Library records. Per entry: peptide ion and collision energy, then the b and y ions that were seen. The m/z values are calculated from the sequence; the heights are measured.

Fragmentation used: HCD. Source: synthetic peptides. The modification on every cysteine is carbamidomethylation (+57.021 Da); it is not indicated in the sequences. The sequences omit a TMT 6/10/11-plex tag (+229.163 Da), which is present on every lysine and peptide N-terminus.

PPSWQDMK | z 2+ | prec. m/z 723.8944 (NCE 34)
* 1120.57,40% y(7)
* 1071.51,6% b(7)
* 1023.51,10% y(6)
* 940.47,60% b(6)
* 936.48,14% y(5)
* 825.45,10% b(5)
* 750.40,21% y(4)
* 697.39,13% b(4)
* 622.34,20% y(3)
* 511.31,14% b(3)
* 507.32,100% y(2)
* 376.28,36% y(1)
* 327.22,7% b(1)

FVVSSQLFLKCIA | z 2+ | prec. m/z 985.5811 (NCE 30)
* 1593.92,20% y(12)
* 1494.86,34% y(11)
* 1395.79,50% y(10)
* 1308.75,27% y(9)
* 1250.73,24% b(9)
* 1221.72,17% y(8)
* 1137.65,32% b(8)
* 1093.66,26% y(7)
* 990.58,34% b(7)
* 980.58,43% y(6)
* 941.06,100% b(12)^2+
* 884.52,90% b(11)^2+
* 877.50,29% b(6)
* 833.51,32% y(5)
* 804.50,88% b(10)^2+
* 749.44,18% b(5)
* 720.43,49% y(4)
* 662.41,36% b(4)
* 575.38,77% b(3)
* 476.31,89% b(2)
* 377.24,74% b(1)
* 363.17,3% y(3)

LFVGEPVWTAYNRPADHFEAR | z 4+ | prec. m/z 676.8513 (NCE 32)
* 1058.50,2% y(18)^2+
* 1023.54,2% b(16)^2+
* 971.58,30% b(7)
* 965.47,21% y(16)^2+
* 942.44,5% y(8)
* 916.95,15% y(15)^2+
* 872.51,5% b(6)
* 867.41,100% y(14)^2+
* 775.46,85% b(5)
* 774.35,75% y(6)
* 723.85,38% y(12)^2+
* 688.33,19% y(11)^2+
* 659.33,24% y(5)
* 646.41,22% b(4)
* 643.98,8% y(16)^3+
* 606.80,4% y(10)^2+
* 589.39,17% b(3)
* 578.61,5% y(14)^3+
* 522.27,2% y(4)
* 516.58,3% y(13)^3+
* 490.32,11% b(2)
* 343.25,6% b(1)
* 330.17,1% y(5)^2+
* 246.16,10% y(2)
* 175.12,4% y(1)

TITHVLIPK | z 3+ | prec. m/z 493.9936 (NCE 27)
* 894.56,1% b(6)
* 798.57,2% y(5)
* 781.48,2% b(5)
* 699.50,14% y(4)
* 682.41,10% b(4)
* 586.41,13% y(3)
* 545.35,5% b(3)
* 504.33,23% b(7)^2+
* 473.33,100% y(2)
* 447.78,73% b(6)^2+
* 391.24,68% b(5)^2+
* 376.28,4% y(1)
* 341.71,47% b(4)^2+
* 237.17,6% y(2)^2+

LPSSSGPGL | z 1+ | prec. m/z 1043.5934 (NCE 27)
* 912.50,6% b(8)
* 855.48,1% b(7)
* 758.42,27% b(6)
* 701.35,100% y(8)
* 614.37,16% b(4)
* 604.29,2% y(7)
* 527.34,10% b(3)
* 517.26,4% y(6)
* 440.31,4% b(2)
* 430.23,4% y(5)
* 343.25,57% b(1)
* 343.20,6% y(4)
* 286.18,8% y(3)

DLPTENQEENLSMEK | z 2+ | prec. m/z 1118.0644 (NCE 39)
* 1450.70,1% y(10)
* 1399.65,2% b(10)
* 1285.61,2% b(9)
* 1208.60,2% y(8)
* 1156.57,3% b(8)
* 1079.56,5% y(7)
* 1027.53,4% b(7)
* 950.52,9% y(6)
* 899.47,6% b(6)
* 836.47,7% y(5)
* 785.42,10% b(5)
* 723.39,22% y(4)
* 656.38,7% b(4)
* 636.36,12% y(3)
* 555.33,5% b(3)
* 505.32,13% y(2)
* 458.28,39% b(2)
* 376.28,28% y(1)
* 345.20,100% b(1)

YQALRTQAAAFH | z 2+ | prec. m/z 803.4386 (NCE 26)
* 1450.80,33% b(11)
* 1303.73,16% b(10)
* 1232.69,7% b(9)
* 1213.64,7% y(11)
* 1161.66,3% b(8)
* 1090.62,3% b(7)
* 1085.59,4% y(10)
* 1014.55,3% y(9)
* 962.56,2% b(6)
* 901.46,3% y(8)
* 861.51,3% b(5)
* 745.36,4% y(7)
* 725.90,100% b(11)^2+
* 705.41,5% b(4)
* 652.37,43% b(10)^2+
* 644.32,1% y(6)
* 616.85,11% b(9)^2+
* 607.33,1% y(11)^2+
* 592.33,4% b(3)
* 581.33,3% b(8)^2+
* 545.81,3% b(7)^2+
* 521.29,6% b(2)
* 516.26,5% y(5)
* 445.22,8% y(4)
* 393.23,13% b(1)
* 374.18,13% y(3)
* 303.15,34% y(2)
* 156.08,91% y(1)

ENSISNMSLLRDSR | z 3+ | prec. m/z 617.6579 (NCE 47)
* 1005.49,2% b(7)
* 874.45,7% b(6)
* 760.40,9% b(5)
* 673.37,9% b(4)
* 646.36,2% y(5)
* 560.29,44% b(3)
* 473.26,28% b(2)
* 377.18,9% y(3)
* 359.21,18% b(1)
* 262.15,100% y(2)
* 175.12,30% y(1)

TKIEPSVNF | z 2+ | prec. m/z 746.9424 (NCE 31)
* 1327.80,1% b(8)
* 1213.76,8% b(7)
* 1162.67,2% y(8)
* 1114.69,11% b(6)
* 1027.66,2% b(5)
* 930.60,33% b(4)
* 801.56,11% b(3)
* 692.33,1% y(6)
* 688.48,12% b(2)
* 664.40,66% b(8)^2+
* 607.38,54% b(7)^2+
* 563.28,15% y(5)
* 557.85,100% b(6)^2+
* 514.33,19% b(5)^2+
* 465.80,91% b(4)^2+
* 379.20,2% y(3)
* 331.22,5% b(1)
* 280.13,15% y(2)
* 166.09,6% y(1)

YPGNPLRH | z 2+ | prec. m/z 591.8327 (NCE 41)
* 871.49,15% b(6)
* 790.43,48% y(7)
* 758.40,7% b(5)
* 693.38,5% y(6)
* 661.35,100% b(4)
* 636.36,19% y(5)
* 547.31,19% b(3)
* 522.31,9% y(4)
* 514.30,3% b(7)^2+
* 393.23,63% b(1)
* 312.18,5% y(2)
* 156.08,46% y(1)

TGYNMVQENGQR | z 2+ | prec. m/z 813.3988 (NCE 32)
* 1451.68,41% b(11)
* 1295.58,74% y(11)
* 1266.60,21% b(9)
* 1238.56,33% y(10)
* 1152.56,54% b(8)
* 1075.49,41% y(9)
* 1023.51,53% b(7)
* 961.45,22% y(8)
* 895.45,93% b(6)
* 830.41,36% y(7)
* 796.39,89% b(5)
* 731.34,46% y(6)
* 665.35,66% b(4)
* 603.28,20% y(5)
* 551.30,35% b(3)
* 474.24,61% y(4)
* 388.24,30% b(2)
* 360.20,16% y(3)
* 331.22,54% b(1)
* 175.12,100% y(1)

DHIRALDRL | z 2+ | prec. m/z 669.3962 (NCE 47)
* 1050.59,17% b(7)
* 822.48,7% b(5)
* 603.85,19% b(8)^2+
* 595.34,38% b(3)
* 587.35,15% y(5)
* 525.80,30% b(7)^2+
* 497.30,13% y(8)^2+
* 482.26,75% b(2)
* 403.23,31% y(3)
* 376.22,14% b(4)^2+
* 372.23,7% y(6)^2+
* 345.20,100% b(1)
* 288.20,70% y(2)

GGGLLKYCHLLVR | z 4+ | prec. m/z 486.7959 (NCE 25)
* 797.45,12% y(6)
* 722.91,12% b(9)^2+
* 659.39,12% y(8)^2+
* 654.38,75% b(8)^2+
* 637.41,50% y(5)
* 574.37,50% b(7)^2+
* 519.97,38% b(10)^3+
* 514.32,38% b(4)
* 500.36,62% y(4)
* 492.83,100% b(6)^2+
* 482.28,62% b(9)^3+
* 387.27,50% y(3)
* 319.21,25% y(5)^2+
* 175.12,12% y(1)

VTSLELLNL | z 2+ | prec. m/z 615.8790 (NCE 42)
* 985.61,1% b(7)
* 872.53,19% b(6)
* 759.45,100% b(5)
* 630.40,29% b(4)
* 601.36,1% y(5)
* 517.32,23% b(3)
* 430.29,8% b(2)
* 329.24,12% b(1)
* 246.14,7% y(2)
* 132.10,3% y(1)